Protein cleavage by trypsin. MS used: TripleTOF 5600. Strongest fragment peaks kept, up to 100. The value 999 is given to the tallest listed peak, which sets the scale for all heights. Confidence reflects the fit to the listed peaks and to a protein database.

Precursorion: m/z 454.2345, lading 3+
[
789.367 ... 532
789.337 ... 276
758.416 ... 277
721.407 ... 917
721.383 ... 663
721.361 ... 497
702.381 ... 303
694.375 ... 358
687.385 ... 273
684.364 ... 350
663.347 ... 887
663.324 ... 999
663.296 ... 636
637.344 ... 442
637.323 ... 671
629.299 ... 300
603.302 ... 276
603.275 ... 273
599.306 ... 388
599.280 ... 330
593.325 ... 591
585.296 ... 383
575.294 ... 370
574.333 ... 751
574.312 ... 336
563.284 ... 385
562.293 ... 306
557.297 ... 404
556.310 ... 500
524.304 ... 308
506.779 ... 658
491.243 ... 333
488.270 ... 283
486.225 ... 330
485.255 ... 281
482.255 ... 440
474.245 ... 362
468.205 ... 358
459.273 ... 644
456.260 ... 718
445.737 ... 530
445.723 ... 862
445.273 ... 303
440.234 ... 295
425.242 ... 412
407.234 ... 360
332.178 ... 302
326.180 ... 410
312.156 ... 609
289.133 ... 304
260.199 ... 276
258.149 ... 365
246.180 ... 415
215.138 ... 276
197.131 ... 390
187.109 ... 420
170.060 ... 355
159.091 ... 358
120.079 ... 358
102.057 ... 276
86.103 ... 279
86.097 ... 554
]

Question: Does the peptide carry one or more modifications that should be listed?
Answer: No, nothing to report.

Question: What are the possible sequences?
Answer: SSPVDLVTATDQK
Match probability: 98%
Could also be: n/a

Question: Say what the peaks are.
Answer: immonium L/I = 86.097 | y2-NH3 = 258.149 | b5-H2O = 468.205 | b5 = 486.225 | y4 = 491.243 | y5 = 562.293 | y11-NH3²⁺ = 585.296 | b6 = 599.306 | y12²⁺ = 637.344 | y6 = 663.324

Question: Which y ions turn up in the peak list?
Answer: y4, y5, y6 and y12.

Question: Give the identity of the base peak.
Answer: That peak, m/z 663.324, is y6: the last 6 residues (TATDQK), charge 1+.

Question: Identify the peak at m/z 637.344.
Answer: m/z 637.344 is due to y12²⁺, that is, the last 12 residues (SPVDLVTATDQK), charge 2+.